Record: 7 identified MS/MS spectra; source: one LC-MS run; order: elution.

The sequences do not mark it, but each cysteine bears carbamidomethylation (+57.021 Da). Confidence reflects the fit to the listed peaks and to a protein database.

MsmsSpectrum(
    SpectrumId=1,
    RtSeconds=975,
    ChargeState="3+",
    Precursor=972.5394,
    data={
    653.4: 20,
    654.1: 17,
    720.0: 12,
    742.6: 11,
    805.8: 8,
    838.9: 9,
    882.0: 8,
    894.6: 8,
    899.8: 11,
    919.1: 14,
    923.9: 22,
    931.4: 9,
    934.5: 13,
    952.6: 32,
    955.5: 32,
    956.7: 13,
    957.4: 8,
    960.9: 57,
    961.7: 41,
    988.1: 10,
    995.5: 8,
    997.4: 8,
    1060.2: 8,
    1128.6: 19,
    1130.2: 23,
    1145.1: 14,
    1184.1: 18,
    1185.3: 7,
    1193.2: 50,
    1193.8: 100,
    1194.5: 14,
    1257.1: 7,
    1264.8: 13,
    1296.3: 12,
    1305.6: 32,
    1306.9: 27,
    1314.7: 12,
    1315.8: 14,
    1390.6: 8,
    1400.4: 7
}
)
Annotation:
995.5  y10
1305.6  y14
653.4  y14++
894.6  y19++
1145.1  y24++
1193.2  y25++ +P
1257.1  y26++ +K
838.9  y26+++
1314.7  y27++ +N
1128.6  b11
805.8  b16++
960.9  b20++
Leading candidate: NSSNKPAVTTKSPAVKPAAAPKQPVGGGQK
Certainty: good, 90%
Next best: none
Molecular formula: C126H215N39O40
Monoisotopic mass: 2914.5989 Da
Cleavages seen: 7 of 29
Neutral mass: 2914.596 Da
Order not shown by the fragments: N1-S3, A7-K11, S12-K16, P17-A20, P21-K30

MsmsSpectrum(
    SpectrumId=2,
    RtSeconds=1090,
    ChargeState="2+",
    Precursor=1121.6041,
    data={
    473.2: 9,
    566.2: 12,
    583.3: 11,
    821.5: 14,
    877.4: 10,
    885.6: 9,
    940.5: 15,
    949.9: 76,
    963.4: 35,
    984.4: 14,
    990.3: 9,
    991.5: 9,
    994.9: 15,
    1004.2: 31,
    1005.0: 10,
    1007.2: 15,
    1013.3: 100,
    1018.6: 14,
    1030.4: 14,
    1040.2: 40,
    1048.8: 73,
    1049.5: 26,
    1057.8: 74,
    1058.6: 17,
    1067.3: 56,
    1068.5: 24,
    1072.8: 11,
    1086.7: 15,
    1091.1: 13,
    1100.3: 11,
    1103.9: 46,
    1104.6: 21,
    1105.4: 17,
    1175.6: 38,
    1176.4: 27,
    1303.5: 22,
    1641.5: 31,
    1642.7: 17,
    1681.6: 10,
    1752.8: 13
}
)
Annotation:
991.5  y8
1175.6  y10 +PS
1303.5  y11 +K
1641.5  y14 +PLQ
821.5  y14++
885.6  y15++ +Q
949.9  y16++ +K
1007.2  y17++ +D
1057.8  y18++ +T
473.2  b4
1067.3  b9
963.4  b16++
1013.3  b17++ +V
1752.8  y15-NH3
940.5  y16-H2O++
1048.8  b18++ or y18-H2O++
1176.4  y10 13C
1642.7  y14 13C
Leading candidate: KTDKQPLQKPSHCTIYVAK
Certainty: firm, 99%
Next best: none
Molecular formula: C99H164N28O29S
Monoisotopic mass: 2241.1940 Da
Cleavages seen: 10 of 18
Neutral mass: 2241.194 Da
Order not shown by the fragments: P6-Q8, P10-S11, H12-Y16, A18-K19

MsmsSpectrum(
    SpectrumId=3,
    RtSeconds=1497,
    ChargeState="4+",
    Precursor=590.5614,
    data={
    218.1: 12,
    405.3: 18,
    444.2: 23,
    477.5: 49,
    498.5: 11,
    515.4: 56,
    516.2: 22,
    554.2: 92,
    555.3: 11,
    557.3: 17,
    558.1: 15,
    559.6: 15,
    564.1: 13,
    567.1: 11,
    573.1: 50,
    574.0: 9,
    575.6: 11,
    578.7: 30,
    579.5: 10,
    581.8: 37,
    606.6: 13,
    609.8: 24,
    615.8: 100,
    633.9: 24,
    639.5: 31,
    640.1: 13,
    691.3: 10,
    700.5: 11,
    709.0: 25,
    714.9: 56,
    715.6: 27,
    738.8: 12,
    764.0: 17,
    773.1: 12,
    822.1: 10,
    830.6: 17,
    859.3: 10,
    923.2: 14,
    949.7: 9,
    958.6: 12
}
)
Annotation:
218.1  y2 +AK
444.2  y4 +PE
515.4  y5 +A
700.5  y7 +GQ
715.6  b12++
477.5  b12+++
773.1  b13++ +D
830.6  b14++ +D
554.2  b14+++
859.3  b15++ +G
573.1  b15+++
923.2  b16++ +Q
615.8  b16+++
958.6  b17++ +A
639.5  b17+++
714.9  b19+++ +PE
764.0  b13-H2O++
949.7  b17-H2O++
516.2  y5 13C
Leading candidate: [Gln->pyro-Glu]-QRRPLRPQVVTDDDGQAPEAK
Certainty: firm, 99%
Next best: none
Molecular formula: C99H163N33O34
Monoisotopic mass: 2358.2040 Da
Cleavages seen: 7 of 20
Neutral mass: 2358.216 Da
Order not shown by the fragments: Q1-D12, P18-E19, A20-K21

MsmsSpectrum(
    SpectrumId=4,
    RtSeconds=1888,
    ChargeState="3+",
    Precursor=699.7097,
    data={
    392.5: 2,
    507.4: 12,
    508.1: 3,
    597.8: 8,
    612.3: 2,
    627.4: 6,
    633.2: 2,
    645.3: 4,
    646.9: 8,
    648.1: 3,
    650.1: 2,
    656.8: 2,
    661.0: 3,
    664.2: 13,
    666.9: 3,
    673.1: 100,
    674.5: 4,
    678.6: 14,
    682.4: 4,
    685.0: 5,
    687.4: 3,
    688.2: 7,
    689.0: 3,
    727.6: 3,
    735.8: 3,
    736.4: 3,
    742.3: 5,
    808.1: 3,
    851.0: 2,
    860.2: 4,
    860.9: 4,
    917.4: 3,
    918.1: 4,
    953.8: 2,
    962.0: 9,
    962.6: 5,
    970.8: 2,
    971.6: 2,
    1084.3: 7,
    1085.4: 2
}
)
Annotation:
507.4  y8++
678.6  y11++ +NLD
742.3  b6
962.0  b16++ or y16-H2O++
Leading candidate: RLELDDNLDTERPVQKR
Certainty: good, 90%
Next best: none
Molecular formula: C87H149N29O31
Monoisotopic mass: 2096.0974 Da
Cleavages seen: 2 of 16
Neutral mass: 2096.107 Da
Order not shown by the fragments: R1-D6, N7-D9, T10-R17

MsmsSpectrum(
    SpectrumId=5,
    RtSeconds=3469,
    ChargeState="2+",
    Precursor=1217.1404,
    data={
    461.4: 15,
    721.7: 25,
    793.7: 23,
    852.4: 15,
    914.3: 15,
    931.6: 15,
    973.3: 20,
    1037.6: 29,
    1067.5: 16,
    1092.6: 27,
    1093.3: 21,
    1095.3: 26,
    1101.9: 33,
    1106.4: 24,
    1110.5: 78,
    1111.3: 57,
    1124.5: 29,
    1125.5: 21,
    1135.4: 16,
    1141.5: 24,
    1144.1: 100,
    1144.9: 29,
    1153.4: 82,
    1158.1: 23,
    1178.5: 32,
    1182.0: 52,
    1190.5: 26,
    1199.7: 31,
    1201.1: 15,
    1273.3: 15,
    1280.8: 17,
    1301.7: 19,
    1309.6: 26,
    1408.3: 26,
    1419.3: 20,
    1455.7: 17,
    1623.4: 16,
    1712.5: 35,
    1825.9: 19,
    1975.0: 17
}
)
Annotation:
461.4  y3 +WKK
1124.5  y8
1110.5  y18++
793.7  b8
1309.6  b12
1144.1  b19++
1455.7  b13-NH3
1825.9  b16-H2O
852.4  a9
1125.5  y8 13C
Leading candidate: VNPIQGLASKWDYEKNEWKK
Certainty: good, 90%
Next best: none
Molecular formula: C112H169N29O32
Monoisotopic mass: 2432.2488 Da
Cleavages seen: 5 of 19
Neutral mass: 2432.266 Da
Order not shown by the fragments: V1-N2, P3-A8, S9-D12, Y13-E17, W18-K19

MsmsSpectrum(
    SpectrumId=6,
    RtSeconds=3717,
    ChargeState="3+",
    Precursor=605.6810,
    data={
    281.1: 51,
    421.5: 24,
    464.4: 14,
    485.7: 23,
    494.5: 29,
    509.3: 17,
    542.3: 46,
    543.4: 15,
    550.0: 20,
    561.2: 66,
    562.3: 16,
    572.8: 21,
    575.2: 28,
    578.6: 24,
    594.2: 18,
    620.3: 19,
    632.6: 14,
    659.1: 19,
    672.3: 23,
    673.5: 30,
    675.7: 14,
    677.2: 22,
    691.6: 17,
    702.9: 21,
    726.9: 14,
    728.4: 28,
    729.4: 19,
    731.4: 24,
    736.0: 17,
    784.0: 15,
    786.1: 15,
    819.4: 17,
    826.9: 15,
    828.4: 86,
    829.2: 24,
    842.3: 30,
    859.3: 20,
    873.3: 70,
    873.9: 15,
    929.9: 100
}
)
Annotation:
731.4  y6
572.8  y10++
672.3  b5
828.4  b7 +GV
578.6  b10++ +KQA
829.2  b7 13C
Leading candidate: CRLLEGVKQALWLTK
Certainty: firm, 99%
Next best: none
Molecular formula: C82H139N23O21S
Monoisotopic mass: 1814.0237 Da
Cleavages seen: 4 of 14
Neutral mass: 1814.021 Da
Order not shown by the fragments: C1-E5, G6-V7, K8-Q9, L11-K15

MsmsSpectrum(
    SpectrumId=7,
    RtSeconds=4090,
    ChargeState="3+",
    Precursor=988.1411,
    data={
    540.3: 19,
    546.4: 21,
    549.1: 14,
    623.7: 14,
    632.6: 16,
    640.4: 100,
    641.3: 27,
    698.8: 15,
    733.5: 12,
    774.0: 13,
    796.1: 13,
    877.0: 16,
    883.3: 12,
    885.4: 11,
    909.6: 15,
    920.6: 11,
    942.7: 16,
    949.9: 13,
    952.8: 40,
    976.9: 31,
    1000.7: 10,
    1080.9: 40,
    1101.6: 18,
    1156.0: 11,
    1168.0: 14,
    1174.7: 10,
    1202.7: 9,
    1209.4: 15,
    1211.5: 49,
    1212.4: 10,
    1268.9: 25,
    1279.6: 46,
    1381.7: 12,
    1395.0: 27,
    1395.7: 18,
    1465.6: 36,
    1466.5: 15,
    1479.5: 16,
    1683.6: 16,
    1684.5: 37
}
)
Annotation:
546.4  y4
796.1  y6 +HL
883.3  y7 +S
1279.6  y11
640.4  y11++
1465.6  y13 +AD
733.5  y13++
877.0  y16++ +STV
942.7  y17++ +M
1211.5  y22++
1268.9  y23++ +D
540.3  b10++
1683.6  b16
1209.4  b23++
774.0  y14-H2O++
1479.5  b14-H2O
1466.5  y13 13C
Leading candidate: IAQNDHDLGDMSTVADPSVISHLFSHR
Certainty: good, 90%
Next best: none
Molecular formula: C126H196N38O43S
Monoisotopic mass: 2961.4039 Da
Cleavages seen: 9 of 26
Neutral mass: 2961.401 Da
Order not shown by the fragments: I1-N4, H6-D10, S12-V14, A15-D16, P17-I20, H22-L23, F24-R27

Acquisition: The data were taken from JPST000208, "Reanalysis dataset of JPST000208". Biological source: Homo sapiens. The sample: material: cultured cells; health: colorectal cancer; mixed cell lines: SW480 (non-metastatic) and SW620 (metastatic). Protein digestion was performed with trypsin. MS instrument: LTQ Orbitrap Velos. The fragment scans are low resolution (about ±0.5 m/z).